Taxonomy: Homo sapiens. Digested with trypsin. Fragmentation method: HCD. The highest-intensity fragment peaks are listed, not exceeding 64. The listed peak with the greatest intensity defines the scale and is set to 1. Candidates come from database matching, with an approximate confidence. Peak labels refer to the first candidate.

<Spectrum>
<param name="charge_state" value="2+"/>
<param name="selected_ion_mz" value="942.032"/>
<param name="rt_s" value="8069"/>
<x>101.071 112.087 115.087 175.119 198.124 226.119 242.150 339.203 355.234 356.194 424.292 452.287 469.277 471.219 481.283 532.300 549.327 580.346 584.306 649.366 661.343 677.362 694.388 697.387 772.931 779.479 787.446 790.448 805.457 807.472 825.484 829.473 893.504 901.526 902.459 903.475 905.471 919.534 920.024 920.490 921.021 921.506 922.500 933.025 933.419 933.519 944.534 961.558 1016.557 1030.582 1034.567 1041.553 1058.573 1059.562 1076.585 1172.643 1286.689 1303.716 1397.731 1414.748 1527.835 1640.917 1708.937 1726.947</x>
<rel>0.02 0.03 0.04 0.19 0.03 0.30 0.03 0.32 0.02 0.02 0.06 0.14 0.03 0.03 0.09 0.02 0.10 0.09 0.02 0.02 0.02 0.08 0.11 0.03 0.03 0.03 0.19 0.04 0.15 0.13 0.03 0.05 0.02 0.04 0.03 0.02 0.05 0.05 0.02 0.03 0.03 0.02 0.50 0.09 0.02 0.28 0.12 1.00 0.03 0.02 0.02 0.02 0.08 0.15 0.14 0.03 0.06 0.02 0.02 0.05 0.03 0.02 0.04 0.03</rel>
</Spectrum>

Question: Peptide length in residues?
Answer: It has 16 residues.

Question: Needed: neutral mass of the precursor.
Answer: Neutral mass: 1882.049 Da; formula: (m/z − 1.00728) × 2.

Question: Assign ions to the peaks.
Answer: 101.071 = Imm-Q | 112.087 = Imm-R-NH3 | 175.119 = y1 | 198.124 = a2 | 226.119 = b2 | 242.150 = int(QL) | 339.203 = b3 | 355.234 = int(QLL) | 356.194 = int(LQN) | 424.292 = a4 | 452.287 = b4 | 469.277 = int(LLQN) | 471.219 = int(QNIN[Deamidated]) | 481.283 = y8^2 | 532.300 = y4-NH3 | 549.327 = y4 | 580.346 = b5 | 661.343 = y5-NH3 | 677.362 = b6-NH3 | 694.388 = b6 | 772.931 = y13^2 | 779.479 = a7 | 790.448 = b7-NH3 | 807.472 = b7 | 829.473 = y14^2 | 893.504 = y15^2 | 905.471 = b8-NH3 | 922.500 = b8 | 933.025 = prec-H2O^2 | 933.519 = prec-NH3^2 | 944.534 = y8-NH3 | 961.558 = y8 | 1058.573 = y9-H2O | 1059.562 = y9-NH3 | 1076.585 = y9 | 1172.643 = y10-NH3 | 1286.689 = y11-NH3 | 1303.716 = y11 | 1414.748 = y12-NH3 | 1527.835 = y13-NH3 | 1640.917 = y14-NH3 | 1708.937 = b15

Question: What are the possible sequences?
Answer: PQLLQNIN[Deamidated]GIIEAFRR - very strong, 99%

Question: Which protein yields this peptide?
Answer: Cornulin (CRNN, Q9UBG3), residues 2 to 17.

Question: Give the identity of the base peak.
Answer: That's y8 at m/z 961.558, in other words the last 8 residues (GIIEAFRR), charge 1+.

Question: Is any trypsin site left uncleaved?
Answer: Total missed: 1 (after R15).

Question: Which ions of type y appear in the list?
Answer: y1, y4, y8, y9, y11, y13, y14 and y15.